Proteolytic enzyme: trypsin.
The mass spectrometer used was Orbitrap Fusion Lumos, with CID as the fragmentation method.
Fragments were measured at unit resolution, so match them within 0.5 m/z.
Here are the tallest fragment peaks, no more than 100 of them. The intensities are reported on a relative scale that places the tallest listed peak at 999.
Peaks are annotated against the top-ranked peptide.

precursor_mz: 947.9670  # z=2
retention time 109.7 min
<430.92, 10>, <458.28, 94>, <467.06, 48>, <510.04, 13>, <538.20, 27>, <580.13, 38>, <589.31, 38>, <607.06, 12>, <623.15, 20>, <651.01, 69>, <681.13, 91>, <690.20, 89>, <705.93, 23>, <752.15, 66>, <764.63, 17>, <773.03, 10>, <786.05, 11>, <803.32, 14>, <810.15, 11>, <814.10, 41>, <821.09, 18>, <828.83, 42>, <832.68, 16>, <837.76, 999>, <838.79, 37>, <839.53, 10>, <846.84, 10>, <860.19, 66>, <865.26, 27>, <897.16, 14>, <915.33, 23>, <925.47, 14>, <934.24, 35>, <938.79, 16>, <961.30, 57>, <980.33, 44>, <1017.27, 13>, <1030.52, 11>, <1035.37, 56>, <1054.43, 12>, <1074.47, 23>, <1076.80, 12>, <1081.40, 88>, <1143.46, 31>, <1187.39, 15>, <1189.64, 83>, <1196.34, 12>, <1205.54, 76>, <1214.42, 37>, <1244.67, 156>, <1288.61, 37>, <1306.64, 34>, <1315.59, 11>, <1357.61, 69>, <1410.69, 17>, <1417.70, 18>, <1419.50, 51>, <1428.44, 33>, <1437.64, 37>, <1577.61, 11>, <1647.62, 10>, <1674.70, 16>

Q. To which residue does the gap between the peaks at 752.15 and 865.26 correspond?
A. It works out to 113.11, which fits leucine or isoleucine (L/I) (residue mass 113.08).

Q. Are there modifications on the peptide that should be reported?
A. The answer is no.

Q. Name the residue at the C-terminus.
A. Residue: arginine (R).

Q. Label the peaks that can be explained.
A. 467.06 (y3); 538.20 (b5); 580.13 (y4); 623.15 (a6); 651.01 (b6); 681.13 (y5); 752.15 (y6); 814.10 (b7); 828.83 (y14-18^2); 837.76 (y14^2); 865.26 (y7); 1081.40 (y9); 1143.46 (b10); 1214.42 (b11); 1244.67 (y10); 1357.61 (y11); 1428.44 (b13)

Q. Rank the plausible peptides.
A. GYPGYLYSELATLYER (0.99)